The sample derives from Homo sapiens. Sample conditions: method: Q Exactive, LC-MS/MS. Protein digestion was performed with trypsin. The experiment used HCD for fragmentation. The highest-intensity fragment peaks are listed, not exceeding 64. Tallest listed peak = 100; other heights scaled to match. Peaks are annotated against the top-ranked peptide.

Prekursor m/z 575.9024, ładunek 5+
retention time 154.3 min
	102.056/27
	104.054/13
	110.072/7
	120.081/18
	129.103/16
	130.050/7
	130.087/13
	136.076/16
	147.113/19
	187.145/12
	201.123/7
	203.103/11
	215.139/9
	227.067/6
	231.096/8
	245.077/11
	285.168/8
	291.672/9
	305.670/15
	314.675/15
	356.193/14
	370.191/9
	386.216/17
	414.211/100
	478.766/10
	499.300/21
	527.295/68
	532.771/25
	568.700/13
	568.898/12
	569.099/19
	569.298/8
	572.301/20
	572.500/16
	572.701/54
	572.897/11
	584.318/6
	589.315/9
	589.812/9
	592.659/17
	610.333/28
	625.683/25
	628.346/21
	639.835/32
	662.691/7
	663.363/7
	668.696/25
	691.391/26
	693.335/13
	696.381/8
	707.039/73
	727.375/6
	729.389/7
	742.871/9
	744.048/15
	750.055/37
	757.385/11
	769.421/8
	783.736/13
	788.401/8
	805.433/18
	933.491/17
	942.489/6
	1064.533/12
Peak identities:
- 102.06: Imm-E
- 104.05: Imm-M
- 129.10: y1-H2O
- 130.09: y1-NH3
- 136.08: Imm-Y
- 147.11: y1
- 187.15: int(LT-CO)
- 203.10: int(TE-CO)
- 215.14: int(LT)
- 227.07: int(ED-H2O)
- 231.10: int(TE)
- 245.08: int(ED)
- 285.17: b3
- 305.67: b6-H2O^2
- 314.68: b6^2
- 370.19: b7-H2O^2
- 386.22: a4
- 414.21: b4
- 499.30: a5
- 527.30: b5
- 532.77: y8^2
- 572.30: p-H2O^5
- 572.50: p-NH3^5
- 589.32: y9^2
- 589.81: y9^2 iso1
- 592.66: y14^3
- 610.33: b6-H2O
- 625.68: y15^3
- 628.35: b6
- 639.84: y10^2
- 668.70: y16^3
- 691.39: y5
- 693.34: b12^2
- 696.38: y11^2
- 707.04: y17^3
- 729.39: a7
- 742.87: b13^2
- 750.06: y18^3
- 757.39: b7
- 783.74: y19^3
- 788.40: y6-NH3
- 805.43: y6
- 933.49: y7
- 1064.53: y8
Best hit: RAGELTEDEVERVITIMQNPRQYK
Estimated probability: 0.99
PTMs: none | Share of listed intensity explained: 79% | Cleavages seen: 17 of 23 | Source protein: Small ribosomal subunit protein uS13 (RPS18, P62269) | Residues: 55-78 | Species: Homo sapiens | Order taken from the database: R1-G3, E11-R12, P20-Y23